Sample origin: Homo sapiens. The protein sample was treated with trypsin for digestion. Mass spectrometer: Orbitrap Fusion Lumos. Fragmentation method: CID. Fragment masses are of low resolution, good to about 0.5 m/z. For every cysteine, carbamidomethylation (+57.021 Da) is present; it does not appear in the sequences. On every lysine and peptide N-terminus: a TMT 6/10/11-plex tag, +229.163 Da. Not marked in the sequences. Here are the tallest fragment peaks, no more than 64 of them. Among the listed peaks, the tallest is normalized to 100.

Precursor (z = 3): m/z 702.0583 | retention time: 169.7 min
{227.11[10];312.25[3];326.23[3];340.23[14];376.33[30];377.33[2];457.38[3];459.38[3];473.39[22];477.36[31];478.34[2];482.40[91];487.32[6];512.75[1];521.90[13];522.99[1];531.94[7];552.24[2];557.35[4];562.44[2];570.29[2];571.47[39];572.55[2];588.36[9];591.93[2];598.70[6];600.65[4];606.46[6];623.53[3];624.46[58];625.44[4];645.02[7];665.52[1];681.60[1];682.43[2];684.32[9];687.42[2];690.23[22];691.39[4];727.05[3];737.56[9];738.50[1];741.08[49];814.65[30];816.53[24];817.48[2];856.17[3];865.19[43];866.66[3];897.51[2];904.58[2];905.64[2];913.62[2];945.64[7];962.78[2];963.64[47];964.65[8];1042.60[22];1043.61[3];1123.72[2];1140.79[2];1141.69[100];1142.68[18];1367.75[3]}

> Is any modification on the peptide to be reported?
No modification to report.

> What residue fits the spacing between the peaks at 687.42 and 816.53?
That is a gap of 129.11, so it matches glutamate (E) (residue mass 129.04).

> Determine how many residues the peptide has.
Number of residues: 14.

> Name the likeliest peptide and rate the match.
QTLDEPEVPEIFTK (confidence 99%)

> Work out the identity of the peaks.
376.33 (y1+), 477.36 (y2+), 624.46 (y3+), 737.56 (y4+), 866.66 (y5+), 963.64 (y6+), 482.40 (y6++), 531.94 (y7++), 645.02 (y9++), 687.42 (b4+), 816.53 (b5+), 1042.60 (b7+), 521.90 (b7++), 1141.69 (b8+), 571.47 (b8++), 1367.75 (b10+), 684.32 (b10++), 741.08 (b11++), 865.19 (b13++), 606.46 (y3-H2O+), 945.64 (y6-H2O+), 1123.72 (b8-H2O+), 562.44 (b8-H2O++), 856.17 (b13-H2O++), 814.65 (b12++ or y12-H2O++), 377.33 (y1+ isotope), 478.34 (y2+ isotope), 625.44 (y3+ isotope), 738.50 (y4+ isotope), 817.48 (b5+ isotope), 964.65 (y6+ isotope), 1043.61 (b7+ isotope), 1142.68 (b8+ isotope)